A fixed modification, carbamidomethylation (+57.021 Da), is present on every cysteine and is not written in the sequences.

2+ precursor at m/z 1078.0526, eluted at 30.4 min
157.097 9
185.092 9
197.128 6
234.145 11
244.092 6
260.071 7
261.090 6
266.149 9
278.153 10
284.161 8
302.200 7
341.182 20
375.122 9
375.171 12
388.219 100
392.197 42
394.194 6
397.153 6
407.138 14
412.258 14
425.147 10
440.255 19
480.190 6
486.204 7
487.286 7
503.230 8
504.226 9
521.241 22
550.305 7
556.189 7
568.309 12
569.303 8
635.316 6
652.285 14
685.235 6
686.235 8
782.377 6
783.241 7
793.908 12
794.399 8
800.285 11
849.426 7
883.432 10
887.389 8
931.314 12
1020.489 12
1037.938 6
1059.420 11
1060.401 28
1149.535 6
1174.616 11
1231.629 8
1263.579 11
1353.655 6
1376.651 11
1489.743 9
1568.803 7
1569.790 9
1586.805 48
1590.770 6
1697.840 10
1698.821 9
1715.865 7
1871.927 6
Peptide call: SPVGVQPILNEHTFCAGLSK with an M+1 precursor (0.85)
Modified residues: only the fixed ones | Formula: C95H152N26O29S | Explained intensity: 37%
Fragment ions: y_2 at 234.145, y_6 at 635.316, y_7 at 782.377, y_8 at 883.432, y_9 at 1020.489, y_10 at 1149.535, y_11 at 1263.579, y_12 at 1376.651, y_13 at 1489.743, y_14 at 1586.805, y_14++ at 793.908, b_2 at 185.092, b_3 at 284.161, b_4 at 341.182, b_5 at 440.255, b_6 at 568.309, y_14-H2O at 1568.803, y_14-NH3 at 1569.790, y_15-NH3 at 1697.840, y_15-NH3++ at 849.426, b_3-H2O at 266.149, b_6-H2O at 550.305, a_2 at 157.097, a_5 at 412.258, int. TFCA at 480.190

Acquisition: Species of origin: Ursus arctos arctos. Plasma proteomics of wild subadult Scandinavian brown bears sampled during hibernation (winter) and in the active state (summer). Paired winter and summer samples from the same bears allow identification of proteins linked to hibernation physiology. Experimental condition: material: blood plasma (EDTA); extract: 50K MWCO filter permeate. Digestion was done with trypsin. Measured on Q Exactive HF (HCD).